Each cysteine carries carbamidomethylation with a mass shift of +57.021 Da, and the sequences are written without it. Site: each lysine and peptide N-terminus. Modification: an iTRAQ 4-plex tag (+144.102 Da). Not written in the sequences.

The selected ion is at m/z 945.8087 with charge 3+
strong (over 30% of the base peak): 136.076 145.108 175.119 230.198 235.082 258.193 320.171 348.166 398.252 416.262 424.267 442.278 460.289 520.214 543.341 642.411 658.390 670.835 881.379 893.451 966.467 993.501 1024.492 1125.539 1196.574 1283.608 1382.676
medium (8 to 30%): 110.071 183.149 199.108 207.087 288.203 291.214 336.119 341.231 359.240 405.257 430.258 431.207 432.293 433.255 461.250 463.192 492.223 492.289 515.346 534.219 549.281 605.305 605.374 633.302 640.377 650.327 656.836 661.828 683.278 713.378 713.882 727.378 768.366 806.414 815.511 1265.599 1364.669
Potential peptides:
- LTTPTYGDLN(-nh3)HLVSATMSGVTTCLR (confidence 0.70)
Observed mass: 2834.404 Da
Labelled peaks: y(1)+ 175.119, y(2)+ 288.203, y(4)+ 549.281, y(5)+ 650.327, y(7)+ 806.414, y(8)+ 893.451, y(9)+ 1024.492, y(10)+ 1125.539, y(11)+ 1196.574, y(12)+ 1283.608, y(13)+ 1382.676, b(1)+ 258.193, b(2)+ 359.240, b(3)+ 460.289, b(5)+ 658.390, b(8)+ 993.501, b(11)++ 670.835, b(12)++ 727.378, y(3)-NH3+ 431.207, y(5)-NH3+ 633.302, y(12)-H2O+ 1265.599, y(13)-H2O+ 1364.669, b(2)-H2O+ 341.231, b(3)-H2O+ 442.278, b(5)-H2O+ 640.377, b(11)-H2O++ 661.828, a(1)+ 230.198, a(3)+ 432.293, int(TP) 199.108, int(N(-nh3)H-CO) 207.087, int(N(-nh3)H) 235.082, int(YGD) 336.119, int(LN(-nh3)H) 348.166, int(LN(-nh3)HL) 461.250, int(DLN(-nh3)H) 463.192, int(PTYGD) 534.219, immonium H 110.071, immonium Y 136.076, whole tag 145.108

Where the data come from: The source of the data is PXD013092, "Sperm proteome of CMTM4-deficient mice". The sample was obtained from Mus musculus. The sample: material: sperm; itraq mix: Cmtm4 knockout and wild type. The proteins underwent trypsin digestion. Acquisition was done on Q Exactive.